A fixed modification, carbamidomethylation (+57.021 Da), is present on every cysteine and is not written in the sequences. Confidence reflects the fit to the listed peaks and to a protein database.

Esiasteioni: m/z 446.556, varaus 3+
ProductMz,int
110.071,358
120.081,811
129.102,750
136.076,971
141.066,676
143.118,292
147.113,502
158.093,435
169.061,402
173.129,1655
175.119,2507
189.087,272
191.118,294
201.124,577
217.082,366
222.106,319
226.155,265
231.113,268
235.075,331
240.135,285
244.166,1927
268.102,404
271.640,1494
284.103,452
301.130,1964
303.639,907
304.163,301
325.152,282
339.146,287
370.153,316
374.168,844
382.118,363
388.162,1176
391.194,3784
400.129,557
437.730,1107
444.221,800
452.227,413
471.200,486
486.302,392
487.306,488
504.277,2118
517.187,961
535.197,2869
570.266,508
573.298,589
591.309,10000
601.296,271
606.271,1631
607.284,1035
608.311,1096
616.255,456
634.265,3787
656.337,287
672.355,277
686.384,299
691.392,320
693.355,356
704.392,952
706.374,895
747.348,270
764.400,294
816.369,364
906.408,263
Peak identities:
175.119 → y1+
304.163 → y2+
391.194 → y3+
504.277 → y4+
591.309 → y5+
704.392 → y6+
301.130 → b2+
388.162 → b3+
535.197 → b4+
268.102 → b4++
634.265 → b5+
747.348 → b6+
158.093 → y1-NH3+
374.168 → y3-NH3+
573.298 → y5-H2O+
686.384 → y6-H2O+
370.153 → b3-H2O+
471.200 → b4-CH4SO+
517.187 → b4-H2O+
570.266 → b5-CH4SO+
616.255 → b5-H2O+
816.369 → b7-H2O+
606.271 → a5+
173.129 → internal-LS-CO
189.087 → internal-SE-CO
201.124 → internal-LS
217.082 → internal-SE
235.075 → internal-SM[Oxidation]
110.071 → imm(H)
136.076 → imm(Y)
Possible identities:
1. YHSM[Oxidation]VLSISER, 99%
Modified residues: oxidation on M4; Chemical formula: C57H92N16O19S; Cleavages seen: 9 of 10; Protein: Protein FLUORESCENT IN BLUE LIGHT, chloroplastic (KIW84_045689, A0A9D5AX20); Position in protein: 249-259; Protein's organism: Pisum sativum; Measured neutral mass: 1336.646 Da; Residues the ladder does not order: Y1-H2

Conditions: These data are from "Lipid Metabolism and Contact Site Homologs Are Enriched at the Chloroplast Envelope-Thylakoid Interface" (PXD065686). Species of origin: Lathyrus oleraceus. Sample conditions: material: chloroplast membrane fraction; extract: sucrose gradient membrane fraction, in-gel tryptic digest. Peptides were generated by digestion with trypsin. Acquisition instrument: Orbitrap Eclipse.